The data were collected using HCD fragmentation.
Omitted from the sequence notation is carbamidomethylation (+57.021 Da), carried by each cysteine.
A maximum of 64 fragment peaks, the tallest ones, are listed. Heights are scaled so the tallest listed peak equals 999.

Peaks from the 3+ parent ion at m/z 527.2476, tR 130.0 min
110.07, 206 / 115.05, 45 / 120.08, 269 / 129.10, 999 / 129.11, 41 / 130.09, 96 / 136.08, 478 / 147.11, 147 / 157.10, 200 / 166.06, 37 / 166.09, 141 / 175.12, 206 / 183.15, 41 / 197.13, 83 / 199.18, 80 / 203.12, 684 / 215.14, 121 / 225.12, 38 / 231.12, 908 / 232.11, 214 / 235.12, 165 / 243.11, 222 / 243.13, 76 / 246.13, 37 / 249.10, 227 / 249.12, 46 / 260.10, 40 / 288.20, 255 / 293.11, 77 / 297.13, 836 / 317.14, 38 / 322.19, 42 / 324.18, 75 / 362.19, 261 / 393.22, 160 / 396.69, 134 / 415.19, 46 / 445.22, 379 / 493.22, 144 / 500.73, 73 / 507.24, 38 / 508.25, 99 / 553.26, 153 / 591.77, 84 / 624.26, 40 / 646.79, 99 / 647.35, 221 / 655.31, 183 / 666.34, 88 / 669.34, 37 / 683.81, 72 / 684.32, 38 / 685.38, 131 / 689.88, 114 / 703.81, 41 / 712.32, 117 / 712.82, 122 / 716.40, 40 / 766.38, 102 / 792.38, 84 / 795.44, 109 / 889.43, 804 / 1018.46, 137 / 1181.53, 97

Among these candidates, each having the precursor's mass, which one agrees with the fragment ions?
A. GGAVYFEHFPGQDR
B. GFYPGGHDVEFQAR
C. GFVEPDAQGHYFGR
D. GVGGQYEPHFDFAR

Best fit: D

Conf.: high, 99%
Assigned peaks: 175.12 y1; 393.22 y3; 508.25 y4; 655.31 y5; 792.38 y6; 396.69 y6^2; 889.43 y7; 445.22 y7^2; 1018.46 y8; 1181.53 y9; 683.81 y11^2; 712.32 y12^2; 157.10 b2; 500.73 y8-H2O^2; 646.79 y10-NH3^2; 703.81 y12-NH3^2; 129.10 a2; 115.05 int GG; 235.12 int PH; 243.11 int GGQ; 293.11 int YE; 110.07 imm. H; 120.08 imm. F; 129.11 imm. R; 136.08 imm. Y; 712.82 y12^2 isotope